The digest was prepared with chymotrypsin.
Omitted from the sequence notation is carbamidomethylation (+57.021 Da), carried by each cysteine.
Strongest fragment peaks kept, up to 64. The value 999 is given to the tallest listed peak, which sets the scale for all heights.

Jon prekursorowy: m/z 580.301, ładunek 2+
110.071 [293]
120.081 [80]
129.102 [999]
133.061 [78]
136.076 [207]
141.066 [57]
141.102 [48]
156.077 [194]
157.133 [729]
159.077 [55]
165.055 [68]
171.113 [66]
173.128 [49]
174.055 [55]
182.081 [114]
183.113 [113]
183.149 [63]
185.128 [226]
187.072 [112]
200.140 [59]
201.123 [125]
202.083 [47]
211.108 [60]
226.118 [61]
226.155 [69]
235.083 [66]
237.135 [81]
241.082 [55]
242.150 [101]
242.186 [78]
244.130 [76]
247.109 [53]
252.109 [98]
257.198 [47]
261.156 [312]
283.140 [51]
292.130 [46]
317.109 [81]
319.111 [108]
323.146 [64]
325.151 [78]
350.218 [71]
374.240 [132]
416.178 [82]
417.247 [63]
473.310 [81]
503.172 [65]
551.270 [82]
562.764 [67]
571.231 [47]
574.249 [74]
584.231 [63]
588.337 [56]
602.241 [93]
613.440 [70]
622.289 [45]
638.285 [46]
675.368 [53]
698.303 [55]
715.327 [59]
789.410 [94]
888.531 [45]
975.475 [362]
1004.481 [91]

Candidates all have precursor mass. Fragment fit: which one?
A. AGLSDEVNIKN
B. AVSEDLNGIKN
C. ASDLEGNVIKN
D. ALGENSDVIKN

It's D: ALGENSDVIKN. Tally of matched b and y ions: 4 for A, 4 for B, 5 for C and 10 for D.

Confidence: 99%
Matched peaks: y(1) (133.061), y(2) (261.156), y(3) (374.240), y(4) (473.310), y(5) (588.337), y(6) (675.368), y(7) (789.410), y(9) (975.475), b(2) (185.128), b(3) (242.150), y(2)-NH3 (244.130), a(2) (157.133), internal NSD (317.109), internal NSDV (416.178)